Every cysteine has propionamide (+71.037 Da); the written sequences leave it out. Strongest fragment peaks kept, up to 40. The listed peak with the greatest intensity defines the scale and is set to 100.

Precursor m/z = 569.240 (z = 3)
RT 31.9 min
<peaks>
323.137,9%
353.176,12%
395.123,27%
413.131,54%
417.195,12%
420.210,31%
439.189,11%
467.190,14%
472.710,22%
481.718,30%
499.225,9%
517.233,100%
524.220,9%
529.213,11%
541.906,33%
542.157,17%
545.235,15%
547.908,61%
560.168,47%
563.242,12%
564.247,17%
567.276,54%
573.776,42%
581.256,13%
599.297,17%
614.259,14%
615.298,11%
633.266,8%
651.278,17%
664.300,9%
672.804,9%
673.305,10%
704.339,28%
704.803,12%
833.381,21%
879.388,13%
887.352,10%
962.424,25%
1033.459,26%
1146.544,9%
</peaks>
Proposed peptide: EGE[Dehydrated]DM[Oxidation]IAEEHFGSEK
Certainty: 40%
Could also be: E[Dehydrated]GEDM[Oxidation]IAEEHFGSEK, 40%
Protein match: Spectrin beta chain, non-erythrocytic 1 (SPTBN1, Q01082); Taxon: Homo sapiens; Measured neutral mass: 1704.698 Da
What each peak is, taking the likeliest candidate:
mz,ion
517.23,y9^2
547.91,p-64^3
413.13,b4
567.28,y5
560.17,b5
573.78,y10^2
420.21,y4
481.72,y8^2
704.34,y6
395.12,b4-18
1033.46,y9
962.42,y8
472.71,y8-18^2
833.38,y7
542.16,b5-18
467.19,internal AEEH
704.80,y12^2
563.24,p-18^3
417.20,y7^2
673.31,y12-64^2 13C
1146.54,y10
672.80,y12-64^2

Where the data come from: The sample was obtained from Homo sapiens. Experimental condition: material: cerebral cortex; clinical group: chronic traumatic encephalopathy; extract: sarkosyl-insoluble fraction. Proteins were proteolysed with trypsin. Data acquired on timsTOF Pro.